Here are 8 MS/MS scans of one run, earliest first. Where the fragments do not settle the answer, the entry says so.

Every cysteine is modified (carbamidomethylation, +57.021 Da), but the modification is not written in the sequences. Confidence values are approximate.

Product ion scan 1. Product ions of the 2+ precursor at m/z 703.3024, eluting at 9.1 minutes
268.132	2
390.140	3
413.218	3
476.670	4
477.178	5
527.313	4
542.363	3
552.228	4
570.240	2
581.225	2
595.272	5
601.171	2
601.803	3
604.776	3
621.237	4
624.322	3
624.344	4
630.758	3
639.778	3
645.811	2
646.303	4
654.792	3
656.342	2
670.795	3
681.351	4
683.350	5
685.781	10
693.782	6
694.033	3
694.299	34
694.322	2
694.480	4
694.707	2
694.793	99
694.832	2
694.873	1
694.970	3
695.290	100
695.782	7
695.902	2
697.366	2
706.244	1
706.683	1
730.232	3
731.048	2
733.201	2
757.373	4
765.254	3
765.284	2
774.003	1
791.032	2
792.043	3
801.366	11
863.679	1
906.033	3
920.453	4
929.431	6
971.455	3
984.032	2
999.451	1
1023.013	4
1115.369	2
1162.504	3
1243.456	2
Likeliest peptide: QRQEVCQSY(+79.97)K
Probability: 95%
Protein match: Annexin A6 (ANXA6, P08133); Precursor neutral mass: 1404.590 Da; Order not fixed by the main ion series: Q1-Q3, E4-V5, Y9-K10
Annotated peaks: 390.140 y(2), 477.178 y(3), 765.254 y(5), 413.218 b(3), 801.366 b(6), 929.431 b(7), 630.758 y(9)-NH3(2+), 624.322 b(5)-NH3, 999.451 b(8)-NH3, 621.237 b(9)-H2O(2+), 694.299 precursor-H2O(2+), 694.793 precursor-NH3(2+)

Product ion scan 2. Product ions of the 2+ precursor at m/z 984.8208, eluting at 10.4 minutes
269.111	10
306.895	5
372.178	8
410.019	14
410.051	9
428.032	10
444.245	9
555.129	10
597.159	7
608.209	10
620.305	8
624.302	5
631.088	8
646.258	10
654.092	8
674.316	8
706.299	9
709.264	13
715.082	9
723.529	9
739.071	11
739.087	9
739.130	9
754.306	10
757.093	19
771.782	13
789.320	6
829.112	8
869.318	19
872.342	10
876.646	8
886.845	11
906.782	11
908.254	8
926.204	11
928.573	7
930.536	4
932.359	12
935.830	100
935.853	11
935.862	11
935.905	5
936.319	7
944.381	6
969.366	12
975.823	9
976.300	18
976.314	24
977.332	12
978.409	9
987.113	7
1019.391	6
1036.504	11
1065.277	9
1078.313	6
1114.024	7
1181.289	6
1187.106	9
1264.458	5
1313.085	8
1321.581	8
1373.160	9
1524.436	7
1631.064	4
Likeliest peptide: KQDS(+79.97)S(+79.97)DEDDDDDEAPK
Probability: 90%
Protein match: Chromodomain-helicase-DNA-binding protein 2 (CHD2, O14647); Precursor neutral mass: 1967.627 Da; Order not fixed by the main ion series: K1-E7, E13-K16
Annotated peaks: 444.245 y(4), 789.320 y(7), 1019.391 y(9), 1065.277 b(8), 608.209 b(5)-H3PO4, 935.830 precursor-H3PO4(2+), 975.823 precursor-H2O(2+), 976.300 precursor-NH3(2+)

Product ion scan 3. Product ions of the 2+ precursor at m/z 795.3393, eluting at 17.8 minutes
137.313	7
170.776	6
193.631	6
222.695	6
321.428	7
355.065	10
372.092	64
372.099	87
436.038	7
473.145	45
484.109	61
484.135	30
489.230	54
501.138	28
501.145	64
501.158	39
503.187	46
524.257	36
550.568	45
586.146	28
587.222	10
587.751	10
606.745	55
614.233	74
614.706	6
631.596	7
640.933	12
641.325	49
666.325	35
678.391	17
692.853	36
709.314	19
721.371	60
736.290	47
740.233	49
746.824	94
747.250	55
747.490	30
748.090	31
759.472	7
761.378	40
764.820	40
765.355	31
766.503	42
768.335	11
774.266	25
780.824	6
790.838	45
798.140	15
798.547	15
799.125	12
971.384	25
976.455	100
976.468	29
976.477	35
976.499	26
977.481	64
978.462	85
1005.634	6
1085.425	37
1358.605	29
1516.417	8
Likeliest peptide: Y(+79.97)QELPNSGPPHDR
Probability: 90%
Protein match: Interferon-induced, double-stranded RNA-activated protein kinase (EIF2AK2, P19525); Precursor neutral mass: 1588.664 Da; Order not fixed by the main ion series: Y1-Q2, P5-N6, S7-P9, P10-R13
Annotated peaks: 524.257 y(4), 765.355 y(7), 976.455 y(9), 372.092 b(2), 501.138 b(3), 614.233 b(4), 355.065 b(2)-NH3, 484.109 b(3)-NH3, 473.145 a(3)

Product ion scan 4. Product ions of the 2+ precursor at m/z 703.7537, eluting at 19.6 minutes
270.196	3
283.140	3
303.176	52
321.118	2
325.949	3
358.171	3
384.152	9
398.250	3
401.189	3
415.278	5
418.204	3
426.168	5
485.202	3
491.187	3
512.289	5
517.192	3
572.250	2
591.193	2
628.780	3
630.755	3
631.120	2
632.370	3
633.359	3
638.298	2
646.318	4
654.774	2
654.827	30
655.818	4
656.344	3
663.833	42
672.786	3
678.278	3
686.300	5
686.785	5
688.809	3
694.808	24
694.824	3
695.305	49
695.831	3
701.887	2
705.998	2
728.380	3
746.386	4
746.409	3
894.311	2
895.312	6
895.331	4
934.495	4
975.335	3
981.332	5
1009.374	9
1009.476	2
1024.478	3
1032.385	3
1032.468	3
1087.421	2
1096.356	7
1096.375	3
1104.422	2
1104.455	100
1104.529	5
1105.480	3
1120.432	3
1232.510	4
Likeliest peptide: YFDSGDY(+79.97)NM(+15.99)AK
Probability: 85%
Precursor neutral mass: 1405.493 Da; Order not fixed by the main ion series: Y1-F2, G5-K11
Annotated peaks: 894.311 y(7), 981.332 y(8), 1096.356 y(9), 426.168 b(3), 283.140 a(2), 654.774 precursor-H3PO4(2+)

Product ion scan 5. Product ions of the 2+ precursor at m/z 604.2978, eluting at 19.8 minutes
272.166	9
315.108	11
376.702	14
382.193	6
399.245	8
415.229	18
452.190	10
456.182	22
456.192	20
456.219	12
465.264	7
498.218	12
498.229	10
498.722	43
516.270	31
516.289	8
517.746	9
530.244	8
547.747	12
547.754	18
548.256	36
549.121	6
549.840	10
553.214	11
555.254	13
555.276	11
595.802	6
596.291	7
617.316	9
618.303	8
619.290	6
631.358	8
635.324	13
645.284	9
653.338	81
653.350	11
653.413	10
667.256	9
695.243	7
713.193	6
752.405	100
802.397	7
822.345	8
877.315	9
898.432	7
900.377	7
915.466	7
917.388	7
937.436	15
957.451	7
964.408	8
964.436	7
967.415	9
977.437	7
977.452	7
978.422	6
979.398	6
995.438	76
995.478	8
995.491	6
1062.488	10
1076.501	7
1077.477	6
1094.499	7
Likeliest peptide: LVY(+79.97)VHTNGPK
Probability: 99%
Protein match: ATP-dependent RNA helicase DHX30 (DHX30, Q7L2E3); Precursor neutral mass: 1206.581 Da; Order not fixed by the main ion series: N7-G8, P9-K10
Annotated peaks: 415.229 y(4), 516.270 y(5), 653.338 y(6), 752.405 y(7), 376.702 y(7)(2+), 995.438 y(8), 498.218 y(8)(2+), 1094.499 y(9), 547.754 y(9)(2+), 456.192 b(3), 555.254 b(4), 964.436 b(8), 635.324 y(6)-H2O, 977.437 y(8)-H2O, 978.422 y(8)-NH3, 1076.501 y(9)-H2O, 1077.477 y(9)-NH3

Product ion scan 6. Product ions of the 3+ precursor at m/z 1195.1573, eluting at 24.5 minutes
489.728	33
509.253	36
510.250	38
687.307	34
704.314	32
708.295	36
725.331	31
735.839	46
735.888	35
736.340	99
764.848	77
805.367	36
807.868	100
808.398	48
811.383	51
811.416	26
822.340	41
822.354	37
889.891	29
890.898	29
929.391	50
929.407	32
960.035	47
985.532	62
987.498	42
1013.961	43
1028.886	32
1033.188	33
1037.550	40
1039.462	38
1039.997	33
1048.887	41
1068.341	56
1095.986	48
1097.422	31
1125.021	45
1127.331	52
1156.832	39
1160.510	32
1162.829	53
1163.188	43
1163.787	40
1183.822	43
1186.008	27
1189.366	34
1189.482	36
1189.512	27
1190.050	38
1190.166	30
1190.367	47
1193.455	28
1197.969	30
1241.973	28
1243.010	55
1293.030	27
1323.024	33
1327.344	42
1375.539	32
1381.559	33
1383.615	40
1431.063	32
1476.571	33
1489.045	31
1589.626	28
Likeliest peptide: QGGYSQSNYNSPGSGQNY(+79.97)SGPPSSYQSSQGGYGR
Probability: 70%
Could also be: QGGYSQSNY(+79.97)NSPGSGQNYSGPPSSYQSSQGGYGR - 10%
The peaks do not settle the modification site.
Precursor neutral mass: 3582.450 Da
Annotated peaks (first sequence): 509.253 y(5), 811.383 y(8), 1189.512 y(11), 687.307 y(13)(2+), 735.839 y(14)(2+), 807.868 y(16)(2+), 929.391 y(17)(2+), 1243.010 y(24)(2+), 1381.559 y(26)(2+), 1589.626 y(30)(2+), 708.295 b(7), 822.340 b(8), 1189.482 precursor-NH3(3+)

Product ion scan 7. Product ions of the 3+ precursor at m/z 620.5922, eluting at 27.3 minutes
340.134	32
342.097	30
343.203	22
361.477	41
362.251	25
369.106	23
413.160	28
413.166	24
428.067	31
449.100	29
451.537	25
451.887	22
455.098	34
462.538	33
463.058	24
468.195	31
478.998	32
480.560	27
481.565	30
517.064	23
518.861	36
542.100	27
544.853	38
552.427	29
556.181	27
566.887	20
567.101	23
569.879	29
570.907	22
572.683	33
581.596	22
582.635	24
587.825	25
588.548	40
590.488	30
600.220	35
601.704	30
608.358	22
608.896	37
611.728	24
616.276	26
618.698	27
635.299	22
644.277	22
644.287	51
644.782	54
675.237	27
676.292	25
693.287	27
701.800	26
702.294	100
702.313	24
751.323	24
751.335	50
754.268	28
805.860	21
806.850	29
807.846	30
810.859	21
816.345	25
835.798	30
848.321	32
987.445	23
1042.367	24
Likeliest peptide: DNEVDGQDY(+79.97)HFVVSR
Probability: 85%
Protein match: Disks large homolog 3 (DLG3, Q92796); Precursor neutral mass: 1858.755 Da; Order not fixed by the main ion series: D1-E3, G6-D8, Y9-R15
Annotated peaks: 987.445 y(7), 644.277 y(10)(2+), 701.800 y(11)(2+), 751.323 y(12)(2+), 343.203 y(3)-H2O, 693.287 y(11)-NH3(2+), 806.850 y(13)-H2O(2+), 342.097 b(3)-NH3, 556.181 b(5)-NH3, 618.698 b(10)-NH3(2+)

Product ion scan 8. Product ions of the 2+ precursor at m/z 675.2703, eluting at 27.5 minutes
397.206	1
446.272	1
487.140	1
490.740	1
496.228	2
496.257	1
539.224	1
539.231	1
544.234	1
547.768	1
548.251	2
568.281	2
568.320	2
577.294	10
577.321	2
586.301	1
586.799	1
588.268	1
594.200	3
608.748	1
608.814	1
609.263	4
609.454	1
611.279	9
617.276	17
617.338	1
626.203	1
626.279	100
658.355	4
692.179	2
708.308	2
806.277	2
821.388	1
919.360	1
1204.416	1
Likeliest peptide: S(+79.97)SRGGS(+79.97)PDLWK
Probability: 50%
Could also be: SS(+79.97)RGGS(+79.97)PDLWK - 40%
The peaks do not settle the modification site.
Protein match: Chromosome alignment-maintaining phosphoprotein 1 (CHAMP1, Q96JM3); Precursor neutral mass: 1348.526 Da
Annotated peaks (first sequence): 446.272 y(3), 658.355 y(5), 548.251 y(9)(2+), 692.179 b(6), 594.200 b(6)-H3PO4, 806.277 b(8)-H3PO4, 919.360 b(9)-H3PO4, 626.279 precursor-H3PO4(2+)

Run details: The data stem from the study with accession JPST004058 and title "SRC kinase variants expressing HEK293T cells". Derived from Homo sapiens. Recorded for this sample: strain: HEK293T; material: cell lysate; extract: TiO2 phosphopeptide enrichment. The protein sample was treated with trypsin for digestion.